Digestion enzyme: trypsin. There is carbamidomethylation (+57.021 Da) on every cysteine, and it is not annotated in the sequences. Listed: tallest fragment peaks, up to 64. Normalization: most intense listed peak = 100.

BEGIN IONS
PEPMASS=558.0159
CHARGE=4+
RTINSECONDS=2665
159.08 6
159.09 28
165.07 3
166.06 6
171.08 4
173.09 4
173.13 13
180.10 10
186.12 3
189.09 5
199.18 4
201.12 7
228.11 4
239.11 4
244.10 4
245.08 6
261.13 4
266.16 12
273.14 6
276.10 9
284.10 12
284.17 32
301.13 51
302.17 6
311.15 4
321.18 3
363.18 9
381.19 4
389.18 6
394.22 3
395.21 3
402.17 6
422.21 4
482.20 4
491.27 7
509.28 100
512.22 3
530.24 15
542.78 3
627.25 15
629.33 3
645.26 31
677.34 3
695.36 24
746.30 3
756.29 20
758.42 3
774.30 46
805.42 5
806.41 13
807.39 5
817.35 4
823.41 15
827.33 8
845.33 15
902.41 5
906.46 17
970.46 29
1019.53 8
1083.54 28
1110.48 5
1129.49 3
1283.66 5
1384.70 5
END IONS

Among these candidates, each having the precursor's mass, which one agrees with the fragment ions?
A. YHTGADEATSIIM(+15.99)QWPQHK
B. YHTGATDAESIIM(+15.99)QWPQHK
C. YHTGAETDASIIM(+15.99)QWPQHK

The peptide is YHTGADEATSIIM(+15.99)QWPQHK (A).

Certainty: firm, 98%
Fragment matches:
284.17,y2
509.28,y4
695.36,y5
823.41,y6
970.46,y7
1083.54,y8
1283.66,y10
1384.70,y11
301.13,b2
402.17,b3
530.24,b5
645.26,b6
774.30,b7
845.33,b8
266.16,y2-H2O
394.22,y3-H2O
395.21,y3-NH3
491.27,y4-H2O
906.46,y7-CH4SO
512.22,b5-H2O
627.25,b6-H2O
756.29,b7-H2O
827.33,b8-H2O
273.14,a2
746.30,a7
817.35,a8
159.08,int(TG)
171.08,int(TS-H2O)
173.09,int(AT)
173.13,int(SI-CO)
189.09,int(TS)
201.12,int(SI)
239.11,int(HT)
245.08,int(DE)
261.13,int(IM(+15.99))
276.10,int(M(+15.99)Q)
302.17,int(TSI)
363.18,int(PQH)
389.18,int(IM(+15.99)Q)
159.09,W immonium